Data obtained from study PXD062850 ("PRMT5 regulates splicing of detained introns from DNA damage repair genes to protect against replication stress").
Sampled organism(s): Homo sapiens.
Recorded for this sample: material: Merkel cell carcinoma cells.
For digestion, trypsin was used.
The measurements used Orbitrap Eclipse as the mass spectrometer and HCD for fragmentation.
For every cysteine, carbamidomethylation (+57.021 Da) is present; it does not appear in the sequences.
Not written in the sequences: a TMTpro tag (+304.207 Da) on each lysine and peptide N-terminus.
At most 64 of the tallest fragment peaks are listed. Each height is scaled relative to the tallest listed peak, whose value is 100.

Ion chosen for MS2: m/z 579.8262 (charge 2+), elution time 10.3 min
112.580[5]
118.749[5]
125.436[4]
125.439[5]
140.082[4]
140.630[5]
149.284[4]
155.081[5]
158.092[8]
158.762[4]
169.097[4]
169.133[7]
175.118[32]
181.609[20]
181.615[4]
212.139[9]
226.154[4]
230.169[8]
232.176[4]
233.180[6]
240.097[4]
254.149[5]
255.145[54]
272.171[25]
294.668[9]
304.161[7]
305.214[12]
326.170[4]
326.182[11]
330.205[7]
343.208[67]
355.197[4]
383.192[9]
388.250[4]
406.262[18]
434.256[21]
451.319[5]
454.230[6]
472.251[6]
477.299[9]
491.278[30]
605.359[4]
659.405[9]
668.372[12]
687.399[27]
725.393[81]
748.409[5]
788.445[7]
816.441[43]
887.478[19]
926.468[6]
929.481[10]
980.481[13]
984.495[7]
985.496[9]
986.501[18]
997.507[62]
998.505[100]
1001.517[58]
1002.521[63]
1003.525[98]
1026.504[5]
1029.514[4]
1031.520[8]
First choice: EGPVEAPR 99%
Molecular formula: C44[13C]7H84N12[15N]2O16 | Theoretical neutral mass: 1157.6365 Da | Explained intensity: 45% | Backbone bonds with an ion: 6 of 7 | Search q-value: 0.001 | Taxon: Homo sapiens | Stretches of unproven order: P3-V4
Interpreted peaks:
* 175.12 = y1
* 272.17 = y2
* 343.21 = y3
* 472.25 = y4
* 668.37 = y6
* 725.39 = y7
* 434.26 = b1
* 491.28 = b2
* 687.40 = b4
* 816.44 = b5
* 887.48 = b6
* 158.09 = y1-NH3
* 255.15 = y2-NH3
* 326.18 = y3-NH3
* 406.26 = a1
* 659.41 = a4
* 788.45 = a5
* 155.08 = int GP
* 169.10 = int AP
* 254.15 = int GPV
* 326.17 = int PVE
* 383.19 = int GPVE
* 305.21 = tag ion